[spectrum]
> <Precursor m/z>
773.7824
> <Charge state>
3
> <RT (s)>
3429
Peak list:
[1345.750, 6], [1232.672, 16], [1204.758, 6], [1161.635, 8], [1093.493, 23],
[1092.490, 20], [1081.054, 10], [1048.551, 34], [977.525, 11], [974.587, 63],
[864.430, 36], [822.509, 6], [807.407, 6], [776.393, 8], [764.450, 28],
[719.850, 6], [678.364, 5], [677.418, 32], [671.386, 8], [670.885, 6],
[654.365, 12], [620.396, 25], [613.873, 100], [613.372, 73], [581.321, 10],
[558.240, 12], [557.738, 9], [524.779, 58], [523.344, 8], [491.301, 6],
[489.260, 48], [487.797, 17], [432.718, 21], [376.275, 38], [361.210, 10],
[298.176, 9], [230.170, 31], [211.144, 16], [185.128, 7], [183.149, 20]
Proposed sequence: [TMT6plex]-YEGVEGLALALPLSGPFK[TMT6plex] - 0.99
Modified residues: a TMT 6/10/11-plex tag on the N-terminus and a TMT 6/10/11-plex tag on K18
Bonds covered: 12 of 17
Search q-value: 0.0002
From protein: Leucine-binding protein domain-containing protein (DQK91_20595, A0A6P1ZBK3)
Position in protein: 280-297
Ions assigned: 974.587 is y7 | 376.275 is y1 | 864.430 is b6 | 1048.551 is b8 | 677.418 is y4 | 230.170 is tag ion | 764.450 is y5 | 620.396 is y3 | 487.797 is y7^2+ | 1232.672 is b10 | 298.176 is internal PLS | 1161.635 is b9 | 523.344 is y2 | 1345.750 is b11 | 807.407 is b5 | 678.364 is b4

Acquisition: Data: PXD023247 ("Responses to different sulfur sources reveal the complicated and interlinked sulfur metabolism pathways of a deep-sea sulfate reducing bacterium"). Organism: Oceanidesulfovibrio marinus. Conditions of this sample: run type: fraction series; strain: CS1; material: cells. The protein sample was treated with trypsin for digestion. Recorded with HCD fragmentation (instrument: Q Exactive Plus).